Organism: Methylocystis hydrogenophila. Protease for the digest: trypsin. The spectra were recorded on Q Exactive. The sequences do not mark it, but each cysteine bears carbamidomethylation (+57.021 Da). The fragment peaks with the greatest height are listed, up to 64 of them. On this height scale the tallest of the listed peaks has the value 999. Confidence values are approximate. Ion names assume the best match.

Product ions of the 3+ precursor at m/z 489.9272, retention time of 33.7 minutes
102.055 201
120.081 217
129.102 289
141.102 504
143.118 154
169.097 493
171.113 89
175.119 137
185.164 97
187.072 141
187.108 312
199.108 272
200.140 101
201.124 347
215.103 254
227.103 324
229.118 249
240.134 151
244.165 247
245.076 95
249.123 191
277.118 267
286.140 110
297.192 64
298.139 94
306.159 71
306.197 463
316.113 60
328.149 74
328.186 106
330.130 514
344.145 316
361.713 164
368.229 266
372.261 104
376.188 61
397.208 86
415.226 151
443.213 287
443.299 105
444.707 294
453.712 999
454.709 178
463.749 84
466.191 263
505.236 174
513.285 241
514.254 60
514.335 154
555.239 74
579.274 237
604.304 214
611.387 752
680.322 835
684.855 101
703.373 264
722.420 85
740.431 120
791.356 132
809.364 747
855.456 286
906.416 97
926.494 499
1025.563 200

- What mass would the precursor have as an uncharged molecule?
  1466.760 Da, calculated as (m/z − 1.00728) × 3.

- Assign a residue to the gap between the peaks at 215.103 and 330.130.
  The two peaks differ by 115.027; this matches aspartate (D), residue mass 115.027.

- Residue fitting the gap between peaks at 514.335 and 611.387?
  Gap: 97.052 | Match: proline (P) | Residue mass: 97.053

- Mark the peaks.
  244.165 -> y(2) | 372.261 -> y(3) | 443.299 -> y(4) | 514.335 -> y(5) | 611.387 -> y(6) | 306.197 -> y(6)++ | 740.431 -> y(7) | 855.456 -> y(8) | 926.494 -> y(9) | 463.749 -> y(9)++ | 1025.563 -> y(10) | 513.285 -> y(10)++ | 684.855 -> y(13)++ | 215.103 -> b(2) | 330.130 -> b(3) | 443.213 -> b(4) | 129.102 -> y(1)-H2O | 722.420 -> y(7)-H2O | 361.713 -> y(7)-H2O++ | 187.108 -> a(2) | 240.134 -> internal-PAA | 286.140 -> internal-VAD | 297.192 -> internal-AKP | 298.139 -> internal-EPA | 316.113 -> internal-ADE | 328.186 -> internal-DIV | 344.145 -> internal-DDI | 368.229 -> internal-PAAK | 102.055 -> E immonium

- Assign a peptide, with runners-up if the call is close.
  VDDIVADEPAAKPK
Chance of being right: 99%
Close rivals: none in contention
Looks chimeric with: FEVVSGGER [z=2] - 175.119 -> y(1) | 277.118 -> b(2) | 376.188 -> b(3) | 505.236 -> y(5) | 604.304 -> y(6) | 703.373 -> y(7)